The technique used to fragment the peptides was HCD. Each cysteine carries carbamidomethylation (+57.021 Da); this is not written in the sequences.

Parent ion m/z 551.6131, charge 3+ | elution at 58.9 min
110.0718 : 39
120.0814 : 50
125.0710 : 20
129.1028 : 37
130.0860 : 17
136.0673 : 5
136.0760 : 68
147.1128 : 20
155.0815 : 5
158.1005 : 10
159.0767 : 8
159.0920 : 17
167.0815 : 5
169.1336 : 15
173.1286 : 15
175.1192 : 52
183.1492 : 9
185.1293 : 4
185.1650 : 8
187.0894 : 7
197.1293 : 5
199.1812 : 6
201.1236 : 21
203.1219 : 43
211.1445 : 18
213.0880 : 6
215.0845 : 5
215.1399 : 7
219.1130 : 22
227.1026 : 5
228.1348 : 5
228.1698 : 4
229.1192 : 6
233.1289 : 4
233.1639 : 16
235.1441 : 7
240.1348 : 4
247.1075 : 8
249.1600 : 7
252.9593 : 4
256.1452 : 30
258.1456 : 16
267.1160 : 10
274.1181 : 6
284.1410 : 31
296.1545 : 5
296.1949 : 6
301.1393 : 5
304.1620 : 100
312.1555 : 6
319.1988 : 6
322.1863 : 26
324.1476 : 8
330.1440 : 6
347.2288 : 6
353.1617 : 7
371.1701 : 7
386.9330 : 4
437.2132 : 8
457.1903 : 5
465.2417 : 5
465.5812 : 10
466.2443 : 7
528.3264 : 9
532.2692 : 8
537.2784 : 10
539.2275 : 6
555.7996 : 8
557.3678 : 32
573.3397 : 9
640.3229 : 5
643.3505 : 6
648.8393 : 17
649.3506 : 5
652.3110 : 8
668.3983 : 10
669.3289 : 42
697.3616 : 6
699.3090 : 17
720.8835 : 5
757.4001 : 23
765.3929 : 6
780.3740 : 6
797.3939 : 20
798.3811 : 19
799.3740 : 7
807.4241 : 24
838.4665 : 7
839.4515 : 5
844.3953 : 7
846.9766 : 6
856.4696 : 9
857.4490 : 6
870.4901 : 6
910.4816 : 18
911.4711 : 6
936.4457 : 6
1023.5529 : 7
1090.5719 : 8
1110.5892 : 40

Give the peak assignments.
y1 (175.12) | y2 (304.16) | y4 (532.27) | y5 (669.33) | y6 (797.39) | y7 (910.48) | y8 (1023.55) | y9 (1110.59) | y9++ (555.80) | y10++ (648.84) | y11++ (697.36) | y5-NH3 (652.31) | y6-NH3 (780.37) | y10-NH3++ (640.32) | int(PWS-H2O) (353.16) | int(PWS) (371.17) | H immonium (110.07) | W immonium (159.09)

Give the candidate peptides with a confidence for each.
GAMPWSLLQHIDER
P(correct): 99%

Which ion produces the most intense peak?
The signal at m/z 304.1620 corresponds to y2, namely the last 2 residues (ER), charge 1+.

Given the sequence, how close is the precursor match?
The m/z calculates to 551.6120, so the error is +2.1 ppm.

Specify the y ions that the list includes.
y1, y2, y4, y5, y6, y7, y8, y9, y10 and y11.